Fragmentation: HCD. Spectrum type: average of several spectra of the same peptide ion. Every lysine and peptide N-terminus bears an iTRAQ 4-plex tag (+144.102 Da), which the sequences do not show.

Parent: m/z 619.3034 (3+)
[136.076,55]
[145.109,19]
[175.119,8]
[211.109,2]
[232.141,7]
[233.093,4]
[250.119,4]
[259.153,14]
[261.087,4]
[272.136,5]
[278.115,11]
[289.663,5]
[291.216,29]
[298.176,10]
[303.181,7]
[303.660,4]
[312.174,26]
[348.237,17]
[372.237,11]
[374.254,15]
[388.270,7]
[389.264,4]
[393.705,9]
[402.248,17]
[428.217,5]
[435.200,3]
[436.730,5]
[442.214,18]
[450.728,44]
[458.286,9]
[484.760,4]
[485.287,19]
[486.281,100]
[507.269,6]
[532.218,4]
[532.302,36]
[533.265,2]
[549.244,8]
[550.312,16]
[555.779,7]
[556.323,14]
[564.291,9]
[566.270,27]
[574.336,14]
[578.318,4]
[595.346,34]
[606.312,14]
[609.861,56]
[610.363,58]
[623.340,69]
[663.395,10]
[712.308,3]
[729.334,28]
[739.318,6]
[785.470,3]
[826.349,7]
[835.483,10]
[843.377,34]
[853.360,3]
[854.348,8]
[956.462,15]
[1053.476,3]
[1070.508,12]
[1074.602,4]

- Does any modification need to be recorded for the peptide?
  Nope.

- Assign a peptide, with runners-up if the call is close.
  NLNHYNLNYNYNR
Certainty: very strong, 99%

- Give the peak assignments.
  175.119 [y1], 566.270 [y4], 729.334 [y5], 843.377 [y6], 956.462 [y7], 1070.508 [y8], 533.265 [y12³⁺], 259.153 [b1], 372.237 [b2], 486.281 [b3], 623.340 [b4], 312.174 [b4²⁺], 393.705 [b5²⁺], 450.728 [b6²⁺], 507.269 [b7²⁺], 564.291 [b8²⁺], 272.136 [y2-NH3], 435.200 [y3-NH3], 549.244 [y4-NH3], 712.308 [y5-NH3], 826.349 [y6-NH3], 1053.476 [y8-NH3], 606.312 [b4-NH3], 303.660 [b4-NH3²⁺], 442.214 [b6-NH3²⁺], 555.779 [b8-NH3²⁺], 458.286 [a3], 595.346 [a4], 250.119 [internal YN-CO], 278.115 [internal YN], 136.076 [Y immonium], 145.109 [cleaved tag]